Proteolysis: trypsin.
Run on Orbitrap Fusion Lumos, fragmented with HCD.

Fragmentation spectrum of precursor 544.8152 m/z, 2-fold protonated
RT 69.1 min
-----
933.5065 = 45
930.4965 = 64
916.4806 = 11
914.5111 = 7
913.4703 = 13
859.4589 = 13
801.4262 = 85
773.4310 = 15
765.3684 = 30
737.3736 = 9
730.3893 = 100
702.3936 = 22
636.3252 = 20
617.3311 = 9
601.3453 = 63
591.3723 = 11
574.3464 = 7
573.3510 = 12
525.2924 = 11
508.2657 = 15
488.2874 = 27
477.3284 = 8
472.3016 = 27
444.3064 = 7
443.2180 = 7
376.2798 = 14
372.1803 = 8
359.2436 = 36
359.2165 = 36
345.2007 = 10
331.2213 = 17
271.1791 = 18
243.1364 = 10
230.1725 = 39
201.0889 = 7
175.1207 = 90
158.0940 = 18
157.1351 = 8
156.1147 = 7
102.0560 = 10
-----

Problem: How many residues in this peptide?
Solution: 7 residues.

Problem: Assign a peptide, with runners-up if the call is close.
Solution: (tmt)-ELEEAIR, probability 99%

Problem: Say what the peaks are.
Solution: immonium E (102.06) | y1-NH3 (158.09) | y1 (175.12) | internal EA (201.09) | whole tag (230.17) | internal LE (243.14) | y2-NH3 (271.18) | a1 (331.22) | b1 (359.22) | y3 (359.24) | internal LEE (372.18) | internal LEEA (443.22) | a2 (444.31) | b2 (472.30) | y4 (488.29) | a3 (573.35) | b3 (601.35) | y5 (617.33) | a4 (702.39) | b4 (730.39) | a5 (773.43) | b5 (801.43) | b6 (914.51)

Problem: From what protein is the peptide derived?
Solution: Transcriptional regulator, MarR family (Dhaf_4406, B8FVK9), residues 10 to 16.

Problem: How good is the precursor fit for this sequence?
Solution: theoretical_mz=544.8111; error=+7.5 ppm.

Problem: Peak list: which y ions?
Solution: y1, y3, y4 and y5.